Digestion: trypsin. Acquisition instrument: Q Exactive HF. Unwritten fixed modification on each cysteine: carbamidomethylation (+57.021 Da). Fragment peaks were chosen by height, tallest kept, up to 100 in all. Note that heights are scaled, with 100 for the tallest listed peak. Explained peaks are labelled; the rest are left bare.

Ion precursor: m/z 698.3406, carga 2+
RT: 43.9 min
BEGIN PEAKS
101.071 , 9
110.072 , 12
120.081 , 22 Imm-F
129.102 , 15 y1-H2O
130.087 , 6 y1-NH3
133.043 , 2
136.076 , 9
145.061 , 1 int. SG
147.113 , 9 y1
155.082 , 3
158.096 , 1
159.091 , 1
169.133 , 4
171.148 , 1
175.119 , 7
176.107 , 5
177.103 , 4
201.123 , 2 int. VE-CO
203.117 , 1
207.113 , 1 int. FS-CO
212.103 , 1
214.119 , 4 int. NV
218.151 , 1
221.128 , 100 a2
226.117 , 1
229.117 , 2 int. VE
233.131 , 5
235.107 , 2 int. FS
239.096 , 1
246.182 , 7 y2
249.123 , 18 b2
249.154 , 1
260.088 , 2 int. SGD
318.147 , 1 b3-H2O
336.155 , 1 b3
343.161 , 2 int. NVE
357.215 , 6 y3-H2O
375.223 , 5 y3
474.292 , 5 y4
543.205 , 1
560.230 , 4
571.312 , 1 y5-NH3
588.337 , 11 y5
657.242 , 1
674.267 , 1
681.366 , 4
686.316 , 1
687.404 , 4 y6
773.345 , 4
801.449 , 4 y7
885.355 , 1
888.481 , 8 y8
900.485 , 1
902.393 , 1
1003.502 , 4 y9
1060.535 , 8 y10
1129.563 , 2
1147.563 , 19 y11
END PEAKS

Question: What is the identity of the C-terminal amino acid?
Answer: Lysine, symbol K.

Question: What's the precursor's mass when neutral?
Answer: Applying (m/z − 1.00728) × 2 yields 1394.667 Da.

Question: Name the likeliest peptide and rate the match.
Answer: TFSGDSNVNVEVK - 99%

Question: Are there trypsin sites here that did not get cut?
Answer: None.